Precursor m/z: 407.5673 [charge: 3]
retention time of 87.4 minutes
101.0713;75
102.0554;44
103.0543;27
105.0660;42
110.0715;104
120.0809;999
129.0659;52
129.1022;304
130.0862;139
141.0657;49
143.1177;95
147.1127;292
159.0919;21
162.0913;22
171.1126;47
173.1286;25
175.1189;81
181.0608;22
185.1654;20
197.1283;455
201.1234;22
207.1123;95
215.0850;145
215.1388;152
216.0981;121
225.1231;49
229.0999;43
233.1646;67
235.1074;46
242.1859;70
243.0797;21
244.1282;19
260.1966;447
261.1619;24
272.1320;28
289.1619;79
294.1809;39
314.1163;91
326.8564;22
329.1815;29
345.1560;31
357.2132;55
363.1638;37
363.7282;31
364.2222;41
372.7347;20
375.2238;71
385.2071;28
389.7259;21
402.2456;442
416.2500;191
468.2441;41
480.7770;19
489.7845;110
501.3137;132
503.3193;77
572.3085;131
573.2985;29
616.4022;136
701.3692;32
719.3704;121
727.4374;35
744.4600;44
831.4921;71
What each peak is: y1 +K (147.11), y2 +L (260.20), y3 +D (375.22), y4 +K (503.32), y5 +I (616.40), y6 +Q (744.46), y6(2+) (372.73), y7 +S (831.49), y7(2+) (416.25), y8(2+) +F (489.78), y8(3+) (326.86), y1-H2O (129.10), y1-NH3 (130.09), y2-H2O (242.19), y3-H2O (357.21), y6-NH3 (727.44), y6-H2O(2+) (363.73), y6-NH3(2+) (364.22), y8-H2O(2+) (480.78), b2-H2O (225.12), a1 (102.06), a2 (215.14), internal FS-CO (207.11), internal SQ (216.10), internal LF-CO (233.16), internal FS (235.11), internal KD (244.13), internal LF (261.16), internal SQI (329.18), internal FSQ-H2O (345.16), internal FSQ (363.16), imm(Q) (101.07), imm(F) (120.08)
Suggested sequence: ELFSQIKDLK [99%]
Molecular formula: C56H93N13O17
Calculated monoisotopic mass: 1219.6812 Da
Cleavages seen: 8 of 9
Protein's organism: Mus musculus
Neutral mass: 1219.680 Da

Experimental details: Sample origin: Mus musculus. Peptides were produced with trypsin as the protease.